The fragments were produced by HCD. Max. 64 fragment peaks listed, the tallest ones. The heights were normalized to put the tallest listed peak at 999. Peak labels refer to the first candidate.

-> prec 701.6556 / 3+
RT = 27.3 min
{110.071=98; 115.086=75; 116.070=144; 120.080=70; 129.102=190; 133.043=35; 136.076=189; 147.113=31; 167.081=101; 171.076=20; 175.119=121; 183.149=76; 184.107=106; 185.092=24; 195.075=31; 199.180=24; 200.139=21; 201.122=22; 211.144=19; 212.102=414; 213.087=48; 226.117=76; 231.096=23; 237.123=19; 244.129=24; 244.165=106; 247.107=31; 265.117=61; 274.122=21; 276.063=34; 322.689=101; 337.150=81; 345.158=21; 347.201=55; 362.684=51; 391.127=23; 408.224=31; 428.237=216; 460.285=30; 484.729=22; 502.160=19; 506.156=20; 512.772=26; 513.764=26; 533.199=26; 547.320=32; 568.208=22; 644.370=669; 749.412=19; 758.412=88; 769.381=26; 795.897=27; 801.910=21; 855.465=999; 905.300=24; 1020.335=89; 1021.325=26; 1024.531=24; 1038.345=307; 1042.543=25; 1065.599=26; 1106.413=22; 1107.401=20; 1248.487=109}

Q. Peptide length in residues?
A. Number of residues: 18.

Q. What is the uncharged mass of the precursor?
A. 2101.945 Da; that is (m/z − 1.00728) times 3.

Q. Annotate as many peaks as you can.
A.
m/z 133.043: Imm-C(cam)
m/z 167.081: PS-H2O internal
m/z 175.119: y1
m/z 183.149: PL-CO internal
m/z 184.107: PN-CO internal
m/z 185.092: PS internal
m/z 201.122: SL internal
m/z 211.144: PL internal
m/z 212.102: PN internal
m/z 213.087: DP internal
m/z 226.117: b2-H2O
m/z 231.096: TE internal
m/z 244.129: b2
m/z 276.063: C(cam)D internal
m/z 322.689: y6²⁺
m/z 347.201: y3
m/z 391.127: EC(cam)T internal
m/z 428.237: y8²⁺
m/z 460.285: y4
m/z 502.160: EC(cam)DP internal
m/z 506.156: TEC(cam)D internal
m/z 533.199: b4
m/z 547.320: y5
m/z 568.208: b9²⁺
m/z 644.370: y6
m/z 758.412: y7
m/z 855.465: y8
m/z 905.300: b7-H2O
m/z 1020.335: b8-H2O
m/z 1021.325: b8-NH3
m/z 1038.345: b8
m/z 1065.599: y10
m/z 1248.487: b10

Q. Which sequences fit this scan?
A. DKEC(cam)TEC(cam)DPLPNPSLTAR
How sure: secure, 98%

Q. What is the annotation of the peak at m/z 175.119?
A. The ion y1 gives the peak at m/z 175.119; it corresponds to the last residue (R), charge 1+.